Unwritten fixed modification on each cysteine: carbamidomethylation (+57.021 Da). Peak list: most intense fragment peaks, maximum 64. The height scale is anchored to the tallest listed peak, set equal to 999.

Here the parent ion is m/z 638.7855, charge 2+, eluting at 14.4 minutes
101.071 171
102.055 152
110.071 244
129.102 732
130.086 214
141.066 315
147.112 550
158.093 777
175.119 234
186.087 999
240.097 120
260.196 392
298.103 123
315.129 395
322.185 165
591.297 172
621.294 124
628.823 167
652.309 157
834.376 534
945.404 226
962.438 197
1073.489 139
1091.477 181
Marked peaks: 147.11 is y1+ +K, 260.20 is y2+ +I, 591.30 is y5+ +SED, 834.38 is y7+ +DQ, 962.44 is y8+ +Q, 1091.48 is y9+ +E, 186.09 is b2+ +NA, 315.13 is b3+ +E, 129.10 is y1-H2O+, 130.09 is y1-NH3+, 945.40 is y8-NH3+, 298.10 is b3-NH3+, 158.09 is a2+, 101.07 is immonium Q, 102.06 is immonium E
Suggested sequence: NAEQDQSEDIK
Confidence in the match: 99%
Other contenders: none
Modifications: none | Theoretical neutral mass: 1275.5579 Da | Share of listed intensity explained: 78% | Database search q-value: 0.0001 | Protein's organism: Nasonia vitripennis | Neutral mass: 1275.556 Da | Stretches of unproven order: N1-A2, D5-Q6, S7-D9

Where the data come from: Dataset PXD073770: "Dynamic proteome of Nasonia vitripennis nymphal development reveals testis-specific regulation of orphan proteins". Organism: Nasonia vitripennis. Enzyme: trypsin. Tandem mass spectra were obtained on Q Exactive HF.